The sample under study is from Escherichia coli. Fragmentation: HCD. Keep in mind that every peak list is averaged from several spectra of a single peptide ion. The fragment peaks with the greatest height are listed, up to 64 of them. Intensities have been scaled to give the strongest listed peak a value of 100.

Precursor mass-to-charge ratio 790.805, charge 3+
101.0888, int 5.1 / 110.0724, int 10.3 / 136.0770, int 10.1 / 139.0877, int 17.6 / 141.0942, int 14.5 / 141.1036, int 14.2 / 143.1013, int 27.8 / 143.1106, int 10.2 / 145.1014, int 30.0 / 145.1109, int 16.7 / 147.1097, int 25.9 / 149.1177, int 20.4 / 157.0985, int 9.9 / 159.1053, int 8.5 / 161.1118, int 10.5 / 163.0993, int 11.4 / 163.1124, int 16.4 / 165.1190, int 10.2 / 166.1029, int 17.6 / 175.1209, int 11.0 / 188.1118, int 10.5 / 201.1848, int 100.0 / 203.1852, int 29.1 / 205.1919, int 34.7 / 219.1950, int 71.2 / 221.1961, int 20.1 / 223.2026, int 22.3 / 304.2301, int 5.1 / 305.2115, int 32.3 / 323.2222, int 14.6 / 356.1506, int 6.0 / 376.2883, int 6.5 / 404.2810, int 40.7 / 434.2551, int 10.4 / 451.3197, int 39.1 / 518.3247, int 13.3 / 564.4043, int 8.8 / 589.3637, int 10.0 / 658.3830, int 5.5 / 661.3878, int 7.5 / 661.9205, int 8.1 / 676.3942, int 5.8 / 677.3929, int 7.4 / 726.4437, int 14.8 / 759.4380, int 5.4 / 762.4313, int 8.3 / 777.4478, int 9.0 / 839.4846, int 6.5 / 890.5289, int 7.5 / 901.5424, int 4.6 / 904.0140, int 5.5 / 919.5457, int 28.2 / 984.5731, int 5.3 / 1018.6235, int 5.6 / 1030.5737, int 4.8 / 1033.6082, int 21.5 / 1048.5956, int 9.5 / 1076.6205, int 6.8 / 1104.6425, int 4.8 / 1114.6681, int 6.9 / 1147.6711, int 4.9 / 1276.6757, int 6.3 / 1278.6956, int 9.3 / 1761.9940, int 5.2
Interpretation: (itraq8)-VNASTLK(itraq8)EPEEIK(itraq8) (0.99)
PTMs: an iTRAQ 8-plex tag on the N-terminus, an iTRAQ 8-plex tag on K7 and an iTRAQ 8-plex tag on K13
Calculated monoisotopic mass: 2369.3934 Da
Intensity explained: 28%
Backbone bonds with an ion: 11 of 12
Species: Escherichia coli
Residues the ladder does not order: P9-E10
Assignments: 451.3197 (y1), 564.4043 (y2), 919.5457 (y5), 1048.5956 (y6), 404.2810 (b1), 518.3247 (b2), 589.3637 (b3), 676.3942 (b4), 777.4478 (b5), 890.5289 (b6), 661.9205 (b7++), 726.4437 (b8++), 839.4846 (b10++), 904.0140 (b11++), 901.5424 (y5-H2O), 1030.5737 (y6-H2O), 658.3830 (b4-H2O), 759.4380 (b5-H2O), 376.2883 (a1), 356.1506 (int. EPE), 305.2115 (tag ion)